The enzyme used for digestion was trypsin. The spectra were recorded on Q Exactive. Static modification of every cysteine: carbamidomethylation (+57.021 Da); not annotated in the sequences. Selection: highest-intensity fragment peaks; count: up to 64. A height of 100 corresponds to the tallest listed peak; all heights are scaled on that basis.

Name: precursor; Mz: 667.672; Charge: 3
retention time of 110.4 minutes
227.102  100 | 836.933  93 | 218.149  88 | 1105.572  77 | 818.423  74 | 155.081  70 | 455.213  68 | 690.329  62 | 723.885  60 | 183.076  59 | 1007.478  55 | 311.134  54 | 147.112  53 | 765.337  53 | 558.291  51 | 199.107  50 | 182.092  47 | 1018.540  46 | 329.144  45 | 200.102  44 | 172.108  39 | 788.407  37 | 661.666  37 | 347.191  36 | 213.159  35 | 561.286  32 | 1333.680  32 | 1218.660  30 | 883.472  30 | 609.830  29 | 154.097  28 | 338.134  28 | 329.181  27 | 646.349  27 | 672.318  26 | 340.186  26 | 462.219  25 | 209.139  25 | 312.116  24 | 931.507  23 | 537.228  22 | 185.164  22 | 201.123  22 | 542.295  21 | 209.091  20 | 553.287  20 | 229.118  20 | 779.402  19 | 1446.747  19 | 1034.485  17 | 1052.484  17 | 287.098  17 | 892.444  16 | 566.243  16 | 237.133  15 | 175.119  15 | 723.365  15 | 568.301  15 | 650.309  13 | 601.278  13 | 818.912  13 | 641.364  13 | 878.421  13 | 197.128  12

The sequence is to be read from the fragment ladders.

The uncharged mass of the precursor at m/z 667.672 (3+) is 1999.994 Da.

y-ion series, C-terminus onward, starting at 19.018 (water plus a proton):
y1 147.112: +128.094 = K
y2 218.149: +71.037 = A
y3 347.191: +129.042 = E
y4 462.219: +115.028 = D
y5 561.286: +99.067 = V
y6 690.329: +129.043 = E
y7 818.423: +128.094 = K
y8 931.507: +113.084 = L/I
y9 1018.540: +87.033 = S
y10 1105.572: +87.032 = S
y11 1218.660: +113.088 = L/I
y12 1333.680: +115.020 = D
Remainder from the last y ion to MH+: 667.32 = unidentified residues

We read the b series from the N-terminus, starting from a proton (1.007):
b2 200.102: +199.095 = perhaps A + Q (order unknown)
b3 329.144: +129.042 = E

Across the two ladders, b 329.144 to the complement of y 1333.680: 339.18 = unidentified residues

Combined: [gap 199.095]E[gap 339.18]DLSSLKEVDEAK. These steps give only the mass of each gap. Each L may be isoleucine.

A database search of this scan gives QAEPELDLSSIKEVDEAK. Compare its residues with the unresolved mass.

Gap 199.095 -> QA (199.096)
Gap 339.18 -> PEL (339.179)
Peptide mass: 1999.995 Da (calculated).

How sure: very strong
Interpreted peaks:
147.112: y1+
172.108: a2+
182.092: b2-H2O+
183.076: b2-NH3+
199.107: int. EP-CO
200.102: b2+
201.123: y2-NH3+
209.091: int. EP-H2O
218.149: y2+
227.102: int. EP
229.118: int. LD
311.134: b3-H2O+
312.116: b3-NH3+
329.144: b3+
329.181: y3-H2O+
340.186: int. PEL
347.191: y3+
455.213: int. PELD
462.219: y4+
537.228: b5-H2O+
553.287: y10++
558.291: y15+++
561.286: y5+
609.830: y11++
650.309: b6-H2O+
661.666: p-H2O+++
672.318: y6-H2O+
690.329: y6+
723.885: y13++
765.337: b7-H2O+
779.402: y14-H2O++
788.407: y14++
818.423: y7+
836.933: y15++
878.421: b8-H2O+
931.507: y8+
1018.540: y9+
1052.484: b10-H2O+
1105.572: y10+
1218.660: y11+
1333.680: y12+